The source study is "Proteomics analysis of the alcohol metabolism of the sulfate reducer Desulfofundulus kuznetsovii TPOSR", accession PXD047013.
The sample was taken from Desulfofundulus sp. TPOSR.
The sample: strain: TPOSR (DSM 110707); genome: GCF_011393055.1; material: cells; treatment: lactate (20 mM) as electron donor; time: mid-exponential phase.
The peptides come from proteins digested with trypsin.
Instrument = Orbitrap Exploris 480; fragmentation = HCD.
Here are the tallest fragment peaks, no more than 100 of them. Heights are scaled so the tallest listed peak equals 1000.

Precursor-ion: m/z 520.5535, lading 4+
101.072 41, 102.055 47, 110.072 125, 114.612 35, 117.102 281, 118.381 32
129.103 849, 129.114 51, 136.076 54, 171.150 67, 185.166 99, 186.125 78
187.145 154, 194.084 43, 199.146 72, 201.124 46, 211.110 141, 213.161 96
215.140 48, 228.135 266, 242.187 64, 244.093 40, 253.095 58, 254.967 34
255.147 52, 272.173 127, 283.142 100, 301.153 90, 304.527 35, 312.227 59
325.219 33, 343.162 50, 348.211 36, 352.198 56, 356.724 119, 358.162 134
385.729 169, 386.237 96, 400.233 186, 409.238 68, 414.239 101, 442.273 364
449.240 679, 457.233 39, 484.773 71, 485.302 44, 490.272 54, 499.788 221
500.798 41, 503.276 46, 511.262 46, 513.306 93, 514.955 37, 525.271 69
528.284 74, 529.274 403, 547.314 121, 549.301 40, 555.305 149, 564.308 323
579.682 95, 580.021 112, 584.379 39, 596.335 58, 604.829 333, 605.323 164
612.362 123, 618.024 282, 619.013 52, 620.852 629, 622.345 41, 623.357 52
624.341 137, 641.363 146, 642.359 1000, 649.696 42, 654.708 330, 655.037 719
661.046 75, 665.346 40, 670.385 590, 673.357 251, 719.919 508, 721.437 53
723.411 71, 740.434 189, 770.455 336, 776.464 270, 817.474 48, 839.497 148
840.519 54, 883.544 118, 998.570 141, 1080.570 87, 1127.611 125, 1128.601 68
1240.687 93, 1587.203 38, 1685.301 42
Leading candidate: VQDGKIVVLEDLKLEQPR, probability 99%
Modifications: none | Formula: C92H159N25O29 | Calculated monoisotopic mass: 2078.1736 Da | Mass error: +5.4 ppm | Backbone bonds with an ion: 15 of 17 | Source protein: Large ribosomal subunit protein uL4 (rplD, A0A1M6G7V7) | Location: 118-135 | Observed mass: 2078.185 Da
Fragment annotation: [(642.359, "y5"), (620.852, "y10^2+"), (670.385, "y11^2+"), (719.919, "y12^2+"), (529.274, "y4"), (442.273, "y7^2+"), (770.455, "y6"), (564.308, "y9^2+"), (618.024, "y16^3+"), (776.464, "y13^2+"), (228.135, "b2"), (499.788, "y8^2+"), (740.434, "b7"), (400.233, "y3"), (385.729, "y6^2+"), (555.305, "y9-18^2+"), (839.497, "b8"), (641.363, "b6"), (998.570, "y8"), (211.110, "b2-17"), (624.341, "b6-17"), (358.162, "internal-LED"), (272.173, "y2"), (1127.611, "y9"), (883.544, "y7"), (580.021, "y15^3+ 13C"), (414.239, "y10^3+"), (185.166, "internal-IV-28"), (213.161, "internal-IV"), (579.682, "y15^3+"), (1240.687, "y10"), (301.153, "internal-DGK"), (186.125, "internal-GK"), (528.284, "b5"), (199.146, "internal-VV"), (723.411, "b7-17"), (171.150, "internal-VV-28"), (242.187, "internal-KI"), (312.227, "internal-IVV"), (840.519, "y14^2+"), (255.147, "y2-17"), (623.357, "b6-18"), (129.114, "immonium R"), (343.162, "b3"), (102.055, "immonium E"), (511.262, "y4-18"), (101.072, "immonium Q"), (244.093, "internal-QD"), (457.233, "internal-VLED")]